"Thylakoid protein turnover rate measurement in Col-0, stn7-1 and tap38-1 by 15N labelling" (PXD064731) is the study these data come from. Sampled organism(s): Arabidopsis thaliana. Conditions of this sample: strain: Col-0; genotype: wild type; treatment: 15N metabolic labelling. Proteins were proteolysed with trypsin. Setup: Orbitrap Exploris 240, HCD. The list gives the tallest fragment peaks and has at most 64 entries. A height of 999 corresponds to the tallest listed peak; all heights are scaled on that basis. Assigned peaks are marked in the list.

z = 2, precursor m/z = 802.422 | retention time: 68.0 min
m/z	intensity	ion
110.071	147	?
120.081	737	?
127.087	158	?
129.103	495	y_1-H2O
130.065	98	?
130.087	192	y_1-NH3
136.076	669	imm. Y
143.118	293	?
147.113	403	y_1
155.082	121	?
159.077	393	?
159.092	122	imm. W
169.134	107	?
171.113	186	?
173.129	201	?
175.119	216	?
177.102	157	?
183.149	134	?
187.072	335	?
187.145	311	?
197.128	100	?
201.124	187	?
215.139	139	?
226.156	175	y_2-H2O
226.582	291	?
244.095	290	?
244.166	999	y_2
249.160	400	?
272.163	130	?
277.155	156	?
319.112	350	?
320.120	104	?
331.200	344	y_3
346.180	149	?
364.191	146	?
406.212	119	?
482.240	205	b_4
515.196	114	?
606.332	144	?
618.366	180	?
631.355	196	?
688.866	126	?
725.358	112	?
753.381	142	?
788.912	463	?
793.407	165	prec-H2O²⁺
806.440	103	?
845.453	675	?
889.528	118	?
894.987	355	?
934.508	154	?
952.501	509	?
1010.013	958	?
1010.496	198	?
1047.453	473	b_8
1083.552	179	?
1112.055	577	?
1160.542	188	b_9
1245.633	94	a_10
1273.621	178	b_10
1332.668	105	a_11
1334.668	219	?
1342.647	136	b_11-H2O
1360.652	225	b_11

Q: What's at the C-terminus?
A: Lysine, symbol K.

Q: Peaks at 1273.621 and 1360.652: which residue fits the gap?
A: The step is 87.031; serine (S) has residue mass 87.032 and matches it.

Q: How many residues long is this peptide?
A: 13 amino acid residues.

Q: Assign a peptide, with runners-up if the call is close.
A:
* [Gln->pyro-Glu]-QRVDTYWDLLSPK: highly likely